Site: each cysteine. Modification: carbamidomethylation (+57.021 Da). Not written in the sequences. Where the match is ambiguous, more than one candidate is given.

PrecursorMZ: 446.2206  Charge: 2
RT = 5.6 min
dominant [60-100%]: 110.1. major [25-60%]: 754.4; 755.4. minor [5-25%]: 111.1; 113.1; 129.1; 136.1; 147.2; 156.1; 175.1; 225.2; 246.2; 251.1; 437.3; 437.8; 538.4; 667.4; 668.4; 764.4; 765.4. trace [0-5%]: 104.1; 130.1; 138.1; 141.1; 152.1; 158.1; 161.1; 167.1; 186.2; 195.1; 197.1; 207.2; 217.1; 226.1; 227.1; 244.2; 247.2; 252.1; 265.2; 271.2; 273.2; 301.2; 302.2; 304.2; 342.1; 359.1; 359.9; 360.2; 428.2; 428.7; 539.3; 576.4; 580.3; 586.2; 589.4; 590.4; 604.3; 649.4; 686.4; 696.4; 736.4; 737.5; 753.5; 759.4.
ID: HSESYLR
Confidence in the match: secure, 99%
Modifications: none; Formula: C38H58N12O13; Error: +2.3 ppm; Protein: Uncharacterized protein (Nmar_0269, A9A337); Protein positions: 314-320; Organism: Nitrosopumilus maritimus; Residues the ladder does not order: S4-Y5
Interpreted peaks: 136.1 (immonium Y); 158.1 (y1-NH3); 175.1 (y1); 197.1 (a2); 207.2 (b2-H2O); 225.2 (b2); 271.2 (y2-NH3); 437.3 (parent-H2O(2+)); 538.4 (y4); 539.3 (y4 M+1); 586.2 (b5-H2O); 604.3 (b5); 649.4 (y5-H2O); 667.4 (y5); 668.4 (y5 M+1); 736.4 (y6-H2O); 754.4 (y6); 755.4 (y6 M+1)

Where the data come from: Material from Nitrosopumilus maritimus SCM1 was analysed. The sample: strain: SCM1; material: whole cells; medium: trace metal clean medium with 1 mM ammonia. Digestion enzyme: trypsin. Instrument: Orbitrap Fusion. MS2 resolution: low (0.5 m/z tolerance).